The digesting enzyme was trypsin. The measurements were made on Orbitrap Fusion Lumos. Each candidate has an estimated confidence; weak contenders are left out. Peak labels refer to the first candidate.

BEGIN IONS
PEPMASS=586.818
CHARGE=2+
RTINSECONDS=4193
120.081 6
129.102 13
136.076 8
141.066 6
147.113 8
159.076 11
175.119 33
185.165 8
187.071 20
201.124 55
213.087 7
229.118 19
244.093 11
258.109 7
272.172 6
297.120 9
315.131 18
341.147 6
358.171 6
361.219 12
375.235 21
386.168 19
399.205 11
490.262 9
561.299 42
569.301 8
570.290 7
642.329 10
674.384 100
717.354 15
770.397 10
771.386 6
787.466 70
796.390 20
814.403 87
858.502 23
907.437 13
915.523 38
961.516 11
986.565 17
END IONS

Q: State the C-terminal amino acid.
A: Arginine (R)

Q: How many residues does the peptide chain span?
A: A total of 12 residues.

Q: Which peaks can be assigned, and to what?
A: 674.384 = y6, 787.466 = y7, 201.124 = int(TV), 561.299 = y5, 915.523 = y9, 175.119 = y1, 858.502 = y8, 375.235 = y3, 187.071 = b2, 386.168 = b5, 315.131 = b4, 986.565 = y10, 159.076 = a2, 244.093 = int(DAG), 490.262 = y4, 297.120 = b4-H2O, 258.109 = b3, 358.171 = a5

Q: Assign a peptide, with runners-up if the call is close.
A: ADAGAILADTVR
ID confidence: firm, 99%

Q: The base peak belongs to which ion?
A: It is y6 at m/z 674.384: the last 6 residues (LADTVR), charge 1+.

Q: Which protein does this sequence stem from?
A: Probable hydroxyacid-oxoacid transhydrogenase, mitochondrial (g.42356, A0A1B6G2G3, Cuerna arida), residues 355 to 366.